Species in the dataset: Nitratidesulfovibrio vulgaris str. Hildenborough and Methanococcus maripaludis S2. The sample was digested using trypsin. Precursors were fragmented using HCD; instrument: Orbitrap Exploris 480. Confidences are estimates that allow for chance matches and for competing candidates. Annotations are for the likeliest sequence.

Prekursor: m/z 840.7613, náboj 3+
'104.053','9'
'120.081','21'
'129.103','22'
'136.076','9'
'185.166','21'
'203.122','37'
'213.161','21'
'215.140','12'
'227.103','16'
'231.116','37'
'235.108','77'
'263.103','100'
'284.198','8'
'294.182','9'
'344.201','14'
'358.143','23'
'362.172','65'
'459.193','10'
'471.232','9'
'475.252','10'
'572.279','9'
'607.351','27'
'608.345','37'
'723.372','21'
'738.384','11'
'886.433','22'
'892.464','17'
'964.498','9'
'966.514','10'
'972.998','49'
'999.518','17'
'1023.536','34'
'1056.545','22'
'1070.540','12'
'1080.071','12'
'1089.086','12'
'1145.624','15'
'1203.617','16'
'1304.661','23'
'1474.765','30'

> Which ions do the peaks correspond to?
294.182 -> y2 +FK, 608.345 -> y5 +GKE, 723.372 -> y6 +N[Deamidated], 886.433 -> y7 +Y, 999.518 -> y8 +I, 1056.545 -> y9 +G, 1203.617 -> y10 +F, 1304.661 -> y11 +T, 1474.765 -> y13 +GL, 972.998 -> y17^2, 1023.536 -> y18^2 +T, 1080.071 -> y19^2 +I, 263.103 -> b2 +DF, 362.172 -> b3 +V, 475.252 -> b4 +I, 129.103 -> y1-H2O, 964.498 -> y17-NH3^2, 235.108 -> a2, 185.166 -> int VI-CO, 213.161 -> int VI, 215.140 -> int IT, 227.103 -> int PE, 284.198 -> int IGL, 358.143 -> int PEM, 459.193 -> int TPEM, 471.232 -> int PEMI, 104.053 -> immonium M, 120.081 -> immonium F, 136.076 -> immonium Y

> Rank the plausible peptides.
DFVITPEMIGLTFGIYN[Deamidated]GKEFK [99%]

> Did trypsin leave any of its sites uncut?
The chain stayed uncut after K19, which makes 1.

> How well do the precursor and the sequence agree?
A theoretical m/z of 840.7625 puts the error at -1.5 ppm.

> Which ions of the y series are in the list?
y2, y5, y6, y7, y8, y9, y10, y11, y13, y17, y18 and y19.